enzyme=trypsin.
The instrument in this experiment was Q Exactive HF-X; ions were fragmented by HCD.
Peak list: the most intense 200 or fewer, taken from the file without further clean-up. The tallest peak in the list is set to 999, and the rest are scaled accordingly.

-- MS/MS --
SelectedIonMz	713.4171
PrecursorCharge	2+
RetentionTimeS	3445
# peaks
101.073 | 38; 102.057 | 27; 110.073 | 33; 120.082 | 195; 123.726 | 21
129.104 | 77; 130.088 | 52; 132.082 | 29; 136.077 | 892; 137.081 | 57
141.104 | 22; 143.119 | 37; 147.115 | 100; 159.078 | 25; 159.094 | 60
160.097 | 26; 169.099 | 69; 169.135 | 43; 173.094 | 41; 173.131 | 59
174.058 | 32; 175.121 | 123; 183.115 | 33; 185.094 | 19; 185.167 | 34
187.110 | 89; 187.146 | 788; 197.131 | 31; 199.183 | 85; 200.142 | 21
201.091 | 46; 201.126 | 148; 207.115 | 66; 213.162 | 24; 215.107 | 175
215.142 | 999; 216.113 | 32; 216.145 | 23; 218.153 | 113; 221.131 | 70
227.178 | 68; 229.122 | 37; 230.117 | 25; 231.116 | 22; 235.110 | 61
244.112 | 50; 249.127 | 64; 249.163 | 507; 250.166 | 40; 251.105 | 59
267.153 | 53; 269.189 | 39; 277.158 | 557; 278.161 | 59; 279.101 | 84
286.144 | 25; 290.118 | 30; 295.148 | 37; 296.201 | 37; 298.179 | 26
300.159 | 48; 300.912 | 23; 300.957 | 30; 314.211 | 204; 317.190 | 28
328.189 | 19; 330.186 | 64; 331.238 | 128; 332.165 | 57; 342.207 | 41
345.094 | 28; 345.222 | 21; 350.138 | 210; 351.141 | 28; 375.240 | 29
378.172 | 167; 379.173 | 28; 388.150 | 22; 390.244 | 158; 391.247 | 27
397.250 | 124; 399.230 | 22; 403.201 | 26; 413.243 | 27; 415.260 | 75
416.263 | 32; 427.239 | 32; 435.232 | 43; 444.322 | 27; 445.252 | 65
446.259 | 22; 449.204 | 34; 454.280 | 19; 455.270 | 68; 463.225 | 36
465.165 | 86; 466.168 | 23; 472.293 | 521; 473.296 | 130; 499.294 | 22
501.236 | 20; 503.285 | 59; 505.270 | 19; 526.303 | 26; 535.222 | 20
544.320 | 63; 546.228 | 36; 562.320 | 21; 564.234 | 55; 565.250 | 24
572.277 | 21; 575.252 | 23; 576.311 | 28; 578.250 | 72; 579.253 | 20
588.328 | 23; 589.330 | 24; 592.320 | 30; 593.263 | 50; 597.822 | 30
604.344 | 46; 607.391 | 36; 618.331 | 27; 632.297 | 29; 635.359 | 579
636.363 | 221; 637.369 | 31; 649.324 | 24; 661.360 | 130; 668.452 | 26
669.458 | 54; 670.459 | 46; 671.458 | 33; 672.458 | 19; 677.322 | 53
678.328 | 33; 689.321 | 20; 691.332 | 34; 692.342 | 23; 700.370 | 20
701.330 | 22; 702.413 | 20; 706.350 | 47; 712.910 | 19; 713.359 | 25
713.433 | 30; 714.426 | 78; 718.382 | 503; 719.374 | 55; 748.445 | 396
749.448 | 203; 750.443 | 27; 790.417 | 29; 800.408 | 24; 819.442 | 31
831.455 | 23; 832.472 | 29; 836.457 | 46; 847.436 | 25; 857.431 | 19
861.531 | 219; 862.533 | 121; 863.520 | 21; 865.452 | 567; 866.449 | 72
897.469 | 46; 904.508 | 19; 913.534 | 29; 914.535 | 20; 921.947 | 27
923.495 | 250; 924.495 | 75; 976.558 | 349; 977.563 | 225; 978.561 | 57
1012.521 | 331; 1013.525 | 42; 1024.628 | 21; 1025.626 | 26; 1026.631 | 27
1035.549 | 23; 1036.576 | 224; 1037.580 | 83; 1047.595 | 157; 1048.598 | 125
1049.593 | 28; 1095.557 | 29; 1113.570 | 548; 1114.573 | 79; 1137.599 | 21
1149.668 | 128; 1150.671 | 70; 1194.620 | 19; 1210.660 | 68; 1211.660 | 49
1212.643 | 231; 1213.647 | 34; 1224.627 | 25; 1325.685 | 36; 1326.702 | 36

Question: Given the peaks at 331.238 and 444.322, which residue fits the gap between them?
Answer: The distance between the peaks is 113.084, which fits the residue mass of leucine or isoleucine (L/I), 113.084.

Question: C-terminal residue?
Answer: Lysine, written K.

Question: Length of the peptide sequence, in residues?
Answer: It contains 12 residues.

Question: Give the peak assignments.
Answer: 147.115 y(1), 218.153 y(2), 331.238 y(3), 444.322 y(4), 607.391 y(5), 836.457 y(7), 923.495 y(8), 1036.576 y(9), 1149.668 y(10), 277.158 b(2), 390.244 b(3), 819.442 b(7), 129.104 y(1)-H2O, 130.088 y(1)-NH3, 200.142 y(2)-H2O, 201.126 y(2)-NH3, 314.211 y(3)-NH3, 249.163 a(2), 505.270 internal DYLI, 136.077 immonium Y, 137.081 immonium Y iso1, 250.166 a(2) iso1, 278.161 b(2) iso1, 391.247 b(3) iso1, 1037.580 y(9) iso1, 1150.671 y(10) iso1

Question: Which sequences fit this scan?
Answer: LYLLSNDYLIAK - probable, 90%
Another precursor seems to contribute: TLVTFFGGTGDLAK, charge 2, m/z 713.89; its peaks: 215.142 b(2), 415.260 b(4), 503.285 y(5), 661.360 y(7), 718.382 y(8), 865.452 y(9), 924.495 b(9), 1012.521 y(10), 1113.570 y(11), 1212.643 y(12)